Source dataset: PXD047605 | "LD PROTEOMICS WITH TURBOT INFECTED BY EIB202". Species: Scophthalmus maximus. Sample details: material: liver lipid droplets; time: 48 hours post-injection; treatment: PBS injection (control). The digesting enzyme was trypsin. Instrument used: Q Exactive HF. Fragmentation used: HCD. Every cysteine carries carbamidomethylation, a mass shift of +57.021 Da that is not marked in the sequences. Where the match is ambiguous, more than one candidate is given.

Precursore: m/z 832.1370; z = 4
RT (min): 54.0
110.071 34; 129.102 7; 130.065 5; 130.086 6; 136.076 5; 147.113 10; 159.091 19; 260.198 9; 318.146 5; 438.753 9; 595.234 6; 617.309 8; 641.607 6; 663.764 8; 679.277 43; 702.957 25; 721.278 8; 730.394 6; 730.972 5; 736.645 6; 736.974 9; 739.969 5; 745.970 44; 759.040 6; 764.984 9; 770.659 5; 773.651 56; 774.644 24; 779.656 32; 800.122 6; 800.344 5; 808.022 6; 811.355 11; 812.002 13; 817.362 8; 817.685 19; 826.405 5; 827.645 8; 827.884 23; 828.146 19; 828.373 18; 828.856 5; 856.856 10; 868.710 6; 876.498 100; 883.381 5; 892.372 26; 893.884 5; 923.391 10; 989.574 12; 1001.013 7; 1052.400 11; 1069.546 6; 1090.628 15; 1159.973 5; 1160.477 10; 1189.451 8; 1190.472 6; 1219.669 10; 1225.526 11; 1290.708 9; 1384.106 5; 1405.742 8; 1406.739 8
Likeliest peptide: EFRDDEMEHHDTGLAHDAETLPGYWLLK [99%]
Share of listed intensity explained: 66%
Cleavages seen: 16 of 27
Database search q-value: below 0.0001
Source protein: 5-demethoxyubiquinone hydroxylase, mitochondrial (COQ7, A0A8D3C083)
Position in protein: 180-207
Precursor neutral mass: 3324.519 Da
Ions assigned:
y1 +K 147.113
y2 +L 260.198
y7 876.498
y7^2+ 438.753
y8 +L 989.574
y9 +T 1090.628
y10 +E 1219.669
y11 +A 1290.708
y12 +D 1405.742
b8 1052.400
b9 +H 1189.451
b9^2+ 595.234
b10^2+ +H 663.764
b11^2+ +D 721.278
b14^2+ +TGL 856.856
b15^2+ +A 892.372
b17^3+ +HD 679.277
b18^3+ +A 702.957
b19^3+ +E 745.970
b20^3+ +T 779.656
b21^2+ +L 1225.526
b23^3+ +PG 868.710
b24^2+ +Y 1384.106
y1-H2O 129.102
y1-NH3 130.086
b20-H2O^2+ 1159.973
b20-NH3^2+ 1160.477
precursor-H2O^4+ 827.645
precursor-NH3^4+ 827.884
PGY internal 318.146
PGYWL internal 617.309
PGYWLL internal 730.394
Imm-H 110.071
Imm-Y 136.076
Imm-W 159.091
y12 isotope 1406.739